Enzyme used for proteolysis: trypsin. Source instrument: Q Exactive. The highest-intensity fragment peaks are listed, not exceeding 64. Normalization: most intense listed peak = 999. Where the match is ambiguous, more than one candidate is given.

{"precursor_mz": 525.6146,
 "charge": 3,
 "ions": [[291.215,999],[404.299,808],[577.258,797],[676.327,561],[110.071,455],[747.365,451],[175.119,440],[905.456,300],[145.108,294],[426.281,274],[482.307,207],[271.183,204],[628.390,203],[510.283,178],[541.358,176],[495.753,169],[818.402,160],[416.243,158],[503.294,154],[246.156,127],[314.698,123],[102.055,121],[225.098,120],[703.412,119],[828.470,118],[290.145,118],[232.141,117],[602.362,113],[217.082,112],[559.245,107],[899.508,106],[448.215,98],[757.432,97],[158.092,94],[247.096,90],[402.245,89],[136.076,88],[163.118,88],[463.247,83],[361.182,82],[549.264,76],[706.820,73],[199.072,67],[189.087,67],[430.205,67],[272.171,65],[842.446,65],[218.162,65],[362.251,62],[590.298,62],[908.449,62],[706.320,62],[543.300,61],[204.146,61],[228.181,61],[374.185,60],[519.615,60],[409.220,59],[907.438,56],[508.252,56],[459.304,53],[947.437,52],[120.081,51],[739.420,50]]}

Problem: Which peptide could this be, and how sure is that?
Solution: [+144.1021]-SESEVAAESHLK[+144.1021] [0.99]

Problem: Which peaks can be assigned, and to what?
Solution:
- 102.06: Imm-E
- 110.07: Imm-H
- 145.11: intact tag
- 189.09: internal-ES-CO
- 199.07: internal-ES-H2O
- 204.15: a1
- 217.08: internal-ES
- 225.10: internal-SH
- 232.14: b1
- 271.18: y3^2+
- 291.22: y1
- 314.70: y4^2+
- 361.18: b2
- 404.30: y2
- 430.21: b3-H2O
- 448.22: b3
- 519.62: precursor-H2O^3+
- 541.36: y3
- 549.26: a4
- 559.25: b4-H2O
- 577.26: b4
- 628.39: y4
- 676.33: b5
- 739.42: y5-H2O
- 747.37: b6
- 757.43: y5
- 818.40: b7
- 828.47: y6
- 899.51: y7
- 947.44: b8

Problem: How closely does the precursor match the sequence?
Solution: The computed m/z is 525.6137; the error is therefore +1.8 ppm.

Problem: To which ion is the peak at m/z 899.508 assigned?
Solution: The peak at m/z 899.508 belongs to y7, i.e. the last 7 residues (AAESHLK), charge 1+.

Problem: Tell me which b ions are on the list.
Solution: b1, b2, b3, b4, b5, b6, b7 and b8.